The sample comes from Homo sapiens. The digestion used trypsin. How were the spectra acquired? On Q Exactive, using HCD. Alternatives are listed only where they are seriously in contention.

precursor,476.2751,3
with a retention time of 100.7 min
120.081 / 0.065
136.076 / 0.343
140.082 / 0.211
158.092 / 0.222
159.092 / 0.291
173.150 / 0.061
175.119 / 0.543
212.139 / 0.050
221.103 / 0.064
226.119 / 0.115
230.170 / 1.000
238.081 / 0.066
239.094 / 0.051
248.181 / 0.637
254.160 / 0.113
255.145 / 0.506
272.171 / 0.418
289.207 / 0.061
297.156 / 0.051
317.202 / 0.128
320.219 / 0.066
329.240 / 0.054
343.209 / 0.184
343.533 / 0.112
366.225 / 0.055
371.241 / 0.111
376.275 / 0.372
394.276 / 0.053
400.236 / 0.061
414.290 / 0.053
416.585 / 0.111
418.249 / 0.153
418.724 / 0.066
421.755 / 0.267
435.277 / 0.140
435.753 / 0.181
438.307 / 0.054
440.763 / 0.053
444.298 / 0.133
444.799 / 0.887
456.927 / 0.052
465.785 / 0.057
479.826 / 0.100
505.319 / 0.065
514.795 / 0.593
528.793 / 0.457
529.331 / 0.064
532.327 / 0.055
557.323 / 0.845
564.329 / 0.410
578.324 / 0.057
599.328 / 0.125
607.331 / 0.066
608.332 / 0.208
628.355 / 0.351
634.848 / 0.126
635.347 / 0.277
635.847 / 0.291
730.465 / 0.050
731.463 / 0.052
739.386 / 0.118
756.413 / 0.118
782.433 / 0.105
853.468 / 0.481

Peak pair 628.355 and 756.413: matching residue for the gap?
The separation is 128.058, consistent with glutamine (Q) at residue mass 128.059.

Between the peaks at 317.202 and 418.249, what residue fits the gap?
The spacing comes out at 101.047. That corresponds to threonine (T), residue mass 101.048.

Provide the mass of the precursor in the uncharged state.
The m/z less the proton mass (1.00728), all multiplied by 3, is 1425.803 Da.

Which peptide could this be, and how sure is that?
1. [TMT6plex]-STRPQAWVPR | 0.99

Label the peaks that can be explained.
158.092 → y1-NH3+
159.092 → imm(W)
175.119 → y1+
230.170 → cleaved tag
254.160 → y2-H2O+
255.145 → y2-NH3+
272.171 → y2+
289.207 → a1+
297.156 → int. PQA
317.202 → b1+
371.241 → y3+
400.236 → b5++
418.249 → b2+
418.724 → y7-NH3++
435.753 → b6++
528.793 → b7++
557.323 → y4+
578.324 → b8++
628.355 → y5+
739.386 → y6-NH3+
756.413 → y6+
782.433 → b5-NH3+
853.468 → y7+

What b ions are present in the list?
b1, b2, b5, b6, b7 and b8.